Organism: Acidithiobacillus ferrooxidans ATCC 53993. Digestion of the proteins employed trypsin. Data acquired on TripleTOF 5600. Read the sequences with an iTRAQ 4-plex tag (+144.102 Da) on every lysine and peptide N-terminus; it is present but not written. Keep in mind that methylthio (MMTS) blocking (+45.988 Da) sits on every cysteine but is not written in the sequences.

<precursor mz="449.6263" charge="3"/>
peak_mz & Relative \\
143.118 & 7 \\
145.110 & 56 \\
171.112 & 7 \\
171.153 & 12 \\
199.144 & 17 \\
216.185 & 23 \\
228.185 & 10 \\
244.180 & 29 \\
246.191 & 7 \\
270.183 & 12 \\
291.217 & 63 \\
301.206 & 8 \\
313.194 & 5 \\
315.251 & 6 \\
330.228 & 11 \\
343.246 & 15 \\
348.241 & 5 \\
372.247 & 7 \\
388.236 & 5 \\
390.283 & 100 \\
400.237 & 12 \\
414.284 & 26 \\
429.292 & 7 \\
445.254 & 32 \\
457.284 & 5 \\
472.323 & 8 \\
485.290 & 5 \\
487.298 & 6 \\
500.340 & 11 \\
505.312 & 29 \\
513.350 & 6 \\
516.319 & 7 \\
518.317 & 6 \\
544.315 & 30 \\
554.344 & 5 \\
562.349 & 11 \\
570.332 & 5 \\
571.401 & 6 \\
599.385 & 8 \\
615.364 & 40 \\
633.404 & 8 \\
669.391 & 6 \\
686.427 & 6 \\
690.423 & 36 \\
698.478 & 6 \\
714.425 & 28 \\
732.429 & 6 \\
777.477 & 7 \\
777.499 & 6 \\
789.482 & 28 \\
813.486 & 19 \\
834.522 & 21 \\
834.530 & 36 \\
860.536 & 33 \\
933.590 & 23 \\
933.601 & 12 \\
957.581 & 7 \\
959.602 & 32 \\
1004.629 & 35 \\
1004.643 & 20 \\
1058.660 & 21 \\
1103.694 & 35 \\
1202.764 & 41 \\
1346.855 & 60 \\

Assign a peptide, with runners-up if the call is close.
VVAVGKDVK, almost certain

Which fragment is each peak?
291.217,y1
390.283,y2
505.312,y3
777.499,y4
834.530,y5
933.601,y6
1004.629,y7
1103.694,y8
244.180,b1
343.246,b2
414.284,b3
513.350,b4
957.581,b7
487.298,y3-H2O
216.185,a1
315.251,a2
270.183,internal VAV
429.292,internal VGK
445.254,internal GKD
145.110,whole tag

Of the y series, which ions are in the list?
y1, y2, y3, y4, y5, y6, y7 and y8.